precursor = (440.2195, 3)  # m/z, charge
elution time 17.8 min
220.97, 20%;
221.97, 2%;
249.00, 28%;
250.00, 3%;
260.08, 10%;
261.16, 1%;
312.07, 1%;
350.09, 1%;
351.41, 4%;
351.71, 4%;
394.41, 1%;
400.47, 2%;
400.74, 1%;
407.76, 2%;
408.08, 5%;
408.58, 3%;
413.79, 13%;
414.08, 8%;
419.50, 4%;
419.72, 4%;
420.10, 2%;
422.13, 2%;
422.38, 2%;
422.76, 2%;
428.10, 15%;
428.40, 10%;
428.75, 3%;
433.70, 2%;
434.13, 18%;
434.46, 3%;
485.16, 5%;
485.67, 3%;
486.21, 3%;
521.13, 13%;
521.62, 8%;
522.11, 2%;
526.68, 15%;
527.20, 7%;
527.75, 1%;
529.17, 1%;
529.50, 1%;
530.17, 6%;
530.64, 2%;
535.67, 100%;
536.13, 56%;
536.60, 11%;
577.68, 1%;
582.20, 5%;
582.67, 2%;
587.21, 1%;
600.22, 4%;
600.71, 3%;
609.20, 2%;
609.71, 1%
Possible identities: {"TFTCTAAHPELK": "99%"}
Modifications: none | Formula: C58H91N15O18S | Calculated monoisotopic mass: 1317.6387 Da | Bonds covered: 2 of 11 | Termini: one end was not made by the enzyme | Stretches of unproven order: T1-F2, T3-E10, L11-K12
Explained peaks:
220.97, 20% [?];
221.97, 2% [?];
249.00, 28% [b2];
250.00, 3% [?];
260.08, 10% [y2];
261.16, 1% [?];
312.07, 1% [?];
350.09, 1% [?];
351.41, 4% [?];
351.71, 4% [?];
394.41, 1% [?];
400.47, 2% [?];
400.74, 1% [?];
407.76, 2% [?];
408.08, 5% [?];
408.58, 3% [?];
413.79, 13% [?];
414.08, 8% [?];
419.50, 4% [?];
419.72, 4% [?];
420.10, 2% [?];
422.13, 2% [?];
422.38, 2% [?];
422.76, 2% [?];
428.10, 15% [?];
428.40, 10% [?];
428.75, 3% [?];
433.70, 2% [?];
434.13, 18% [?];
434.46, 3% [?];
485.16, 5% [?];
485.67, 3% [?];
486.21, 3% [?];
521.13, 13% [b10-H2O++];
521.62, 8% [?];
522.11, 2% [?];
526.68, 15% [?];
527.20, 7% [?];
527.75, 1% [?];
529.17, 1% [?];
529.50, 1% [?];
530.17, 6% [?];
530.64, 2% [?];
535.67, 100% [y10++];
536.13, 56% [?];
536.60, 11% [?];
577.68, 1% [?];
582.20, 5% [?];
582.67, 2% [?];
587.21, 1% [?];
600.22, 4% [?];
600.71, 3% [?];
609.20, 2% [?];
609.71, 1% [?]

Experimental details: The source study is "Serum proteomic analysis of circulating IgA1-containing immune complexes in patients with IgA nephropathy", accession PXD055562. In terms of species, the sample is from Homo sapiens. The proteins had been digested by trypsin. The mass spectrometer used was LTQ Orbitrap Velos, with CID as the fragmentation method. Expect fragment mass errors of up to 0.5 m/z.